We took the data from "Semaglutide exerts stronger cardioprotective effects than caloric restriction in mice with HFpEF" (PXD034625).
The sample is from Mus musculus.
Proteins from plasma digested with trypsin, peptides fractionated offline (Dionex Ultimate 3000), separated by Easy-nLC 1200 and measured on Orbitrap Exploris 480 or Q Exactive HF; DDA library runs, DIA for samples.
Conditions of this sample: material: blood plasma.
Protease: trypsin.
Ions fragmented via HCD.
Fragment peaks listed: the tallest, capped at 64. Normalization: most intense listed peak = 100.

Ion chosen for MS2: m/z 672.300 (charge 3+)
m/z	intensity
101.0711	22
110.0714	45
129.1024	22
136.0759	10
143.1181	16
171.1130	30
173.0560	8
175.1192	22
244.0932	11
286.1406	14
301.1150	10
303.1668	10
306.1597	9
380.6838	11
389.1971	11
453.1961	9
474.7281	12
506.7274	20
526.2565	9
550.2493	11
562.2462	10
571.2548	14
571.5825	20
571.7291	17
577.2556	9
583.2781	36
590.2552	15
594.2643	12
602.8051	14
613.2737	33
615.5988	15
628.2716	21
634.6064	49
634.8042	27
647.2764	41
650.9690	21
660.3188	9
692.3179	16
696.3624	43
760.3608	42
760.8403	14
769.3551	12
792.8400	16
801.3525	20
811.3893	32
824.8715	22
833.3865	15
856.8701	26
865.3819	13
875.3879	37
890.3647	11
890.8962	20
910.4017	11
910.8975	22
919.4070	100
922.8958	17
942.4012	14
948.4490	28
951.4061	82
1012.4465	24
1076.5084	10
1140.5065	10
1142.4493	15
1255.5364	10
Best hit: IGDQW(diox)DKQHDLGHM(ox)MR
Confidence in the match: 0.80
Could also be: IGDQW(diox)DKQHDLGHMM(ox)R (0.10)
The peaks do not settle the modification site.
Species: Mus musculus
Peaks accounted for, taking the likeliest candidate:
mz,ion
101.0711,Q immonium
110.0714,H immonium
143.1181,a2
171.1130,b2
173.0560,internal-GD
175.1192,y1
244.0932,internal-DQ
286.1406,b3
301.1150,internal-GDQ
306.1597,y2
380.6838,y6^2
389.1971,y3-CH4SO
453.1961,y3
474.7281,y8-CH4SO^2
506.7274,y8^2
526.2565,y4-CH4SO
562.2462,b9-NH3^2
577.2556,y13^3
583.2781,y5-CH4SO
590.2552,y4
602.8051,y10-CH4SO^2
615.5988,y14^3
628.2716,b10^2
634.6064,y15^3
634.8042,y10^2
647.2764,y5
650.9690,parent-CH4SO^3
660.3188,y11-CH4SO^2
692.3179,y11^2
696.3624,y6-CH4SO
760.3608,y6
769.3551,y12-CH4SO^2
792.8400,y12-NH3^2
801.3525,y12^2
811.3893,y7-CH4SO
833.3865,y13-CH4SO^2
856.8701,y13-NH3^2
865.3819,y13^2
875.3879,b7
890.8962,y14-CH4SO^2
919.4070,y15-CH4SO^2
922.8958,y14^2
942.4012,y15-H2O^2
948.4490,y8-CH4SO
951.4061,y15^2
1012.4465,y8
1076.5084,y9-CH4SO
1140.5065,b9
1255.5364,b10